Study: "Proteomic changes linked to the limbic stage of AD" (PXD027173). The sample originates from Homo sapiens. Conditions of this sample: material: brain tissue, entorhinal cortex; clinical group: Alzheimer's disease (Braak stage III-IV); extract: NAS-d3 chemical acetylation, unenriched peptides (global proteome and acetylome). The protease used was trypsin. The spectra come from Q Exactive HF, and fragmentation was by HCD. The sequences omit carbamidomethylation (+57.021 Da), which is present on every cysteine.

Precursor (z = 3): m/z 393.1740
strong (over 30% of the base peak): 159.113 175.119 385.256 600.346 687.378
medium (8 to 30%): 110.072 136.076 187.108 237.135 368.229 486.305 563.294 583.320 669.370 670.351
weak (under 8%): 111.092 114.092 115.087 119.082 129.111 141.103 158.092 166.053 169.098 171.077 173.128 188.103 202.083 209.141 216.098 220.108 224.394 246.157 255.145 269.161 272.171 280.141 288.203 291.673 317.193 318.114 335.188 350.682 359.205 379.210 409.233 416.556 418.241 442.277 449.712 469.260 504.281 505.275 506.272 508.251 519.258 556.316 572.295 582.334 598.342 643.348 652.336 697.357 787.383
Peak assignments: immonium H (110.072) | y1-NH3 (158.092) | y1 (175.119) | y2-NH3 (255.145) | y2 (272.171) | y6 2+ (350.682) | y3 (359.205) | y8-H2O 2+ (449.712) | y4 (506.272) | y5 (563.294) | y7 (787.383)
Assignment: TCESHGFSPR - 99%
PTMs: only the fixed ones
Calculated mass: 1176.4982 Da
Bonds covered: 7 of 9
Cleavage: one end was not made by the enzyme
Residues whose order the peaks leave open: T1-E3